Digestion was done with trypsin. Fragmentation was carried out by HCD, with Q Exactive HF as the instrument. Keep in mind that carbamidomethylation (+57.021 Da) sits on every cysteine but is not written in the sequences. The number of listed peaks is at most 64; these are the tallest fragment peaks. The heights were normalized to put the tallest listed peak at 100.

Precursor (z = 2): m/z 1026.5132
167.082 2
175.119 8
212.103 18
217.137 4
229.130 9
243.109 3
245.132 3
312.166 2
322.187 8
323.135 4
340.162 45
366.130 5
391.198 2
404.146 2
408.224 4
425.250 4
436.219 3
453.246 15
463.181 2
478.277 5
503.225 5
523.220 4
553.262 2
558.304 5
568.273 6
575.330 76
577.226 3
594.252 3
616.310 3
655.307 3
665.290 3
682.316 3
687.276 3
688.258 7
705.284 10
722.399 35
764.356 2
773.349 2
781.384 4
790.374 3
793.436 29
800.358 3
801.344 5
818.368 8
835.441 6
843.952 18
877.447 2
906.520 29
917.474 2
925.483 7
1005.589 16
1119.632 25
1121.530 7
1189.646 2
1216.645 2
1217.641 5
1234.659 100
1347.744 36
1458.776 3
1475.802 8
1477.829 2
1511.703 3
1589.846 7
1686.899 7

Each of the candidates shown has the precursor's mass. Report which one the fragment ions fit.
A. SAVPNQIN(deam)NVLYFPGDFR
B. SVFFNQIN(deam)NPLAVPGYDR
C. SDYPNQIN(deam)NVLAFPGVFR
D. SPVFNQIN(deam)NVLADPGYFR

Result: C, SDYPNQIN(deam)NVLAFPGVFR.

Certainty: very high
Assignments:
175.12,y1
322.19,y2
478.28,y4
575.33,y5
722.40,y6
793.44,y7
906.52,y8
1005.59,y9
1119.63,y10
1234.66,y11
1347.74,y12
1475.80,y13
1589.85,y14
1686.90,y15
843.95,y15²⁺
925.48,y16²⁺
366.13,b3
463.18,b4
577.23,b5
705.28,b6
818.37,b7
558.30,y5-NH3
1217.64,y11-NH3
1458.78,y13-NH3
835.44,y15-NH3²⁺
687.28,b6-H2O
688.26,b6-NH3
800.36,b7-H2O
801.34,b7-NH3
790.37,a7
212.10,int(PN)
243.11,int(NQ)
340.16,int(PNQ)
453.25,int(PNQI)
503.23,int(YPNQ)
568.27,int(PNQIN(deam))
682.32,int(PNQIN(deam)N)